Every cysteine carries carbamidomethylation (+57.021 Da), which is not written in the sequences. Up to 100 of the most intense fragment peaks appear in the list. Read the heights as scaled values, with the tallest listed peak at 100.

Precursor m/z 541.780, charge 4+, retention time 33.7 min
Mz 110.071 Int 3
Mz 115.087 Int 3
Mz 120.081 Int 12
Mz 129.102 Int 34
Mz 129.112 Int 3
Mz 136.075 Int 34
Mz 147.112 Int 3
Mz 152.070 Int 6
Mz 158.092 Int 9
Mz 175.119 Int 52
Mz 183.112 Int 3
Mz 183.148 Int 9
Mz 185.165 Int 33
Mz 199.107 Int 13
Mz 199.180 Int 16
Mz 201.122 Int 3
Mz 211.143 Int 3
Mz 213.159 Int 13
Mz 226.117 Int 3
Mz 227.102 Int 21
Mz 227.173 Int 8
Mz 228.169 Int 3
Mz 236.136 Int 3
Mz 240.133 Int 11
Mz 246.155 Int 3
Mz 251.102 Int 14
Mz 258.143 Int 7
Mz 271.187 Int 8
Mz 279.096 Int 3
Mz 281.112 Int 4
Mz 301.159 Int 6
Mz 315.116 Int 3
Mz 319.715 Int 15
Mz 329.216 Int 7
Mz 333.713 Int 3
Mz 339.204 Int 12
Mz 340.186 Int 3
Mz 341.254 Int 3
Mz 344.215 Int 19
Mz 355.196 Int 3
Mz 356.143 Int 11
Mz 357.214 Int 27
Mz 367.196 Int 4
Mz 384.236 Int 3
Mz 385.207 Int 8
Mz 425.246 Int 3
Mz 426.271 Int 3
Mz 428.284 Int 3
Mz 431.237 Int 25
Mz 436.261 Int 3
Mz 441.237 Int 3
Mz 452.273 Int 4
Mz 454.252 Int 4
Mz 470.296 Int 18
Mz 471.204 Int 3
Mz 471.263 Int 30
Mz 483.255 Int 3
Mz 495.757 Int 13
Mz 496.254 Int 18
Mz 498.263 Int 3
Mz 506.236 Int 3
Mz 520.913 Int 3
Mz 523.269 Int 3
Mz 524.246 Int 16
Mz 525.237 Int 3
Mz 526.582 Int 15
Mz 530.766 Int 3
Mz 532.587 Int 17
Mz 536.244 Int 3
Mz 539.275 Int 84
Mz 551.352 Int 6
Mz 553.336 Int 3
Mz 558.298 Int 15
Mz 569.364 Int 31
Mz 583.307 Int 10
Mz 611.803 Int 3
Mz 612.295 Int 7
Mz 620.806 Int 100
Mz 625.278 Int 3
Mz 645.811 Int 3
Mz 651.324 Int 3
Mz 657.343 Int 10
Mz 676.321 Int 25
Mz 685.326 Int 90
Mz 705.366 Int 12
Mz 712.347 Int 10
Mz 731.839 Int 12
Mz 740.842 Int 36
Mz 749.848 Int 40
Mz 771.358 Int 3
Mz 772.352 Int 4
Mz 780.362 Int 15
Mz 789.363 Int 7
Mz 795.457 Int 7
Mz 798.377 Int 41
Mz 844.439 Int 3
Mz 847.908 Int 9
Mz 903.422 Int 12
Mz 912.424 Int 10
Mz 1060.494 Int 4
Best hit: LVKEVPEEYSERFSPQAR 99%
Modifications: none
Chemical formula: C96H150N26O31
Bonds covered: 15 of 17
From protein: G protein-coupled receptor kinase 6 (GRK6, P43250)
Organism: Homo sapiens
Measured neutral mass: 2163.091 Da
Fragment annotation: 620.806 -> y10^2; 685.326 -> y11^2; 539.275 -> y9^2; 175.119 -> y1; 798.377 -> y13^2; 749.848 -> y12^2; 740.842 -> y12-H2O^2; 136.075 -> Imm-Y; 185.165 -> a2; 569.364 -> b5; 471.263 -> y4; 357.214 -> VKE internal; 431.237 -> y7^2; 676.321 -> y11-H2O^2; 227.102 -> PE internal; 470.296 -> b4; 532.587 -> y13^3; 558.298 -> y5; 251.102 -> YS internal; 213.159 -> b2; 495.757 -> y8^2; 199.107 -> PE-CO internal; 705.366 -> y6; 339.204 -> VKE-H2O internal; 903.422 -> y15-H2O^2; 120.081 -> Imm-F; 240.133 -> KE-H2O internal; 356.143 -> PEE internal; 912.424 -> y15^2; 847.908 -> y14^2; 158.092 -> y1-NH3; 789.363 -> y13-H2O^2; 258.143 -> KE internal; 612.295 -> y10-NH3^2; 795.457 -> b7; 551.352 -> b5-H2O; 651.324 -> y16^3; 236.136 -> y4^2; 226.117 -> PQ internal; 228.169 -> VK internal; 611.803 -> y10-H2O^2; 246.155 -> y2; 341.254 -> b3; 129.112 -> Imm-R; 530.766 -> y9-NH3^2; 333.713 -> b6^2; 536.244 -> YSER internal; 844.439 -> y7-NH3

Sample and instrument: This sample is of Homo sapiens origin. Proteolysis: trypsin. The method of fragmentation was HCD.